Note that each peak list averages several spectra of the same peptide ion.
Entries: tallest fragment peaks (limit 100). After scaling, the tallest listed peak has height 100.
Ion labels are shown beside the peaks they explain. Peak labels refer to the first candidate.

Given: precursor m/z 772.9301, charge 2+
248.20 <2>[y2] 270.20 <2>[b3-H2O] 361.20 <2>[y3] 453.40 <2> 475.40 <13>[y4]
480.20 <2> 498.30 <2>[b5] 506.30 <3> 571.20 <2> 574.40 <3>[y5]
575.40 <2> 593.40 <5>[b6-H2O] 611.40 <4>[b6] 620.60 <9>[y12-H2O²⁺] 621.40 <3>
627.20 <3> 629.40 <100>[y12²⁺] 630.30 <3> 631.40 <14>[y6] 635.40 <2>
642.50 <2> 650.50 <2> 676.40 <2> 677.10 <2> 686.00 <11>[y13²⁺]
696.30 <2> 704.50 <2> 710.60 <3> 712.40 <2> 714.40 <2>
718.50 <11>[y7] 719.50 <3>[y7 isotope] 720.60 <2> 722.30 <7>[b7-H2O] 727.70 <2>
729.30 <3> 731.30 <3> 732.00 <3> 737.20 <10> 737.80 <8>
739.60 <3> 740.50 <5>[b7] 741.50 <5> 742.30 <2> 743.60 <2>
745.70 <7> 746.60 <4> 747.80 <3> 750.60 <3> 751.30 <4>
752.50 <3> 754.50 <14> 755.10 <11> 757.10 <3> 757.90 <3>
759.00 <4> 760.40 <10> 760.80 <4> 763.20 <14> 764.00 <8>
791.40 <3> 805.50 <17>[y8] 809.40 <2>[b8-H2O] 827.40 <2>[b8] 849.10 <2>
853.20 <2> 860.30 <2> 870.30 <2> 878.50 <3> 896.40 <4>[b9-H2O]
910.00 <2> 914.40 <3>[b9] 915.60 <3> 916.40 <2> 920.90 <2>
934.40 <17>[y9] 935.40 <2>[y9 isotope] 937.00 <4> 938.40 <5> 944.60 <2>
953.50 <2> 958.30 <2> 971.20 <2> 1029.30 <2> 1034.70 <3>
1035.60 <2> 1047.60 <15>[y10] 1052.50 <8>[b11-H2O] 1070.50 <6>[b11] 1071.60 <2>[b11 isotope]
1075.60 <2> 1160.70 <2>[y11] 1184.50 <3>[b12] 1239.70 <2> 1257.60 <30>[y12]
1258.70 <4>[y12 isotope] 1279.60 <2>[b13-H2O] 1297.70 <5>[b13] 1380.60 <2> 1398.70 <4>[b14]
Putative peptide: SSIPILESSGVNLTK - firm
Modified residues: none
Theoretical neutral mass: 1543.8457 Da
Bond coverage: 13 of 14

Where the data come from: The sample originates from Schizosaccharomyces pombe. Fragmentation was carried out by CID. Low-resolution MS/MS; allow 0.5 m/z on fragment masses.